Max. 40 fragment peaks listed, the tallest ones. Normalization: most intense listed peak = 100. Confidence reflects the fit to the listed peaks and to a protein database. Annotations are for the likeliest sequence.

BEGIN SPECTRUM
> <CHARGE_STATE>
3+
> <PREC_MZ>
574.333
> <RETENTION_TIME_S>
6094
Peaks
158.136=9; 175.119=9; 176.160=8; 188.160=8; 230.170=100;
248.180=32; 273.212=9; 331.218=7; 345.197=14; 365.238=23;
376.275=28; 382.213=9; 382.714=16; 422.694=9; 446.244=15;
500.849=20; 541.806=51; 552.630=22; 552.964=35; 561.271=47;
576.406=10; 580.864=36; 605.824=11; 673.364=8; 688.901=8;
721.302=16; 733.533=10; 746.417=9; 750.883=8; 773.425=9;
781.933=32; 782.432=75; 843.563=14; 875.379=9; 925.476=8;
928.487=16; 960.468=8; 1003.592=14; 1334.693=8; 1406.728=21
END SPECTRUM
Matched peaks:
mz,ion
230.170,cleaved tag
345.197,b1
376.275,y1
446.244,b2
500.849,y5 2+
561.271,b3
580.864,y6 2+
673.364,b8 2+
688.901,y8 2+
721.302,b4
733.533,y2
875.379,b6
Best match: [TMT6plex]-DTDC[Carbamidomethyl]PGIK[TMT6plex]K[TMT6plex] [high, 99%]
Mods: a TMT 6/10/11-plex tag on the N-terminus, carbamidomethylation on C4, a TMT 6/10/11-plex tag on K8 and a TMT 6/10/11-plex tag on K9 | Molecular formula: C66[13C]12H132N15[15N]3O22S | Bond coverage: 7 of 8 | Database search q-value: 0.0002 | Species: Homo sapiens | Observed mass: 1719.977 Da | Stretches of unproven order: P5-G6

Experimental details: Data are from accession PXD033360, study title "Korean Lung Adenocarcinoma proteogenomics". The analysed material came from Homo sapiens. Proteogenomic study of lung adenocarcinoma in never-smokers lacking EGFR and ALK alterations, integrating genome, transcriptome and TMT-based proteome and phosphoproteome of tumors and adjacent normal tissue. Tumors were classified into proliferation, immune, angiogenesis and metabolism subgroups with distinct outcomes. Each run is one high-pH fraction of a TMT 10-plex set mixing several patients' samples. Conditions of this sample: material: lung tissue; clinical group: never-smoker lung adenocarcinoma without EGFR or ALK alteration; extract: tryptic peptides, high-pH reversed-phase fraction, global proteome; fraction: 17. Proteins were proteolysed with trypsin. The mass spectrometer used was Q Exactive, with HCD as the fragmentation method.